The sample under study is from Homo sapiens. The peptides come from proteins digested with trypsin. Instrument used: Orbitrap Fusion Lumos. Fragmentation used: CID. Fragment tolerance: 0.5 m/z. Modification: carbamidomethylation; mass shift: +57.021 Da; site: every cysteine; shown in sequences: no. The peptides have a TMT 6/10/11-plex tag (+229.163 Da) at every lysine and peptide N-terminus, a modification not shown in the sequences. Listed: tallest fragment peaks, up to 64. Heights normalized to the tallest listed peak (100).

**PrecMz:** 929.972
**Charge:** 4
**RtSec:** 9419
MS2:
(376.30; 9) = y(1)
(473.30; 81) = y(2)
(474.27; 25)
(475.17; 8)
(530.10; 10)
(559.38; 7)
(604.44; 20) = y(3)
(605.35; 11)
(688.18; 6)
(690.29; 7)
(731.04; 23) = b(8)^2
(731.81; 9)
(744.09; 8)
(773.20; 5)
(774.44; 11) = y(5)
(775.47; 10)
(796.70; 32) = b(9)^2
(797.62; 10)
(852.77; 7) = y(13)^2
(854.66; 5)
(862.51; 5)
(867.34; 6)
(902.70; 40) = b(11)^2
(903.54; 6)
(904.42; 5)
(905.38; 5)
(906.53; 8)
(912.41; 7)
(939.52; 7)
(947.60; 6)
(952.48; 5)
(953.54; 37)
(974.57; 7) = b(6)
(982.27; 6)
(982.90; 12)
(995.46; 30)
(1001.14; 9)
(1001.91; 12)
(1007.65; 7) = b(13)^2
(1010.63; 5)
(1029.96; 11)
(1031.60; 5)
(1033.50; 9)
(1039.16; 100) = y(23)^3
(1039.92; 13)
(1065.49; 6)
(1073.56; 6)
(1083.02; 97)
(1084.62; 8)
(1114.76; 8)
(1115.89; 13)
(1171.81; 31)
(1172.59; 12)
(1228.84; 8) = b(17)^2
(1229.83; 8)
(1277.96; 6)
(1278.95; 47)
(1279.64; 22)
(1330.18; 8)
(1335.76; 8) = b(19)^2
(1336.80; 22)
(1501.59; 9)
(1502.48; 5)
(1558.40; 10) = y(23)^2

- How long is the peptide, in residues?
  The peptide is 26 residues long.

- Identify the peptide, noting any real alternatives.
  EDQQDEEKMPDPLDVIDVDWSGLMPK, 0.99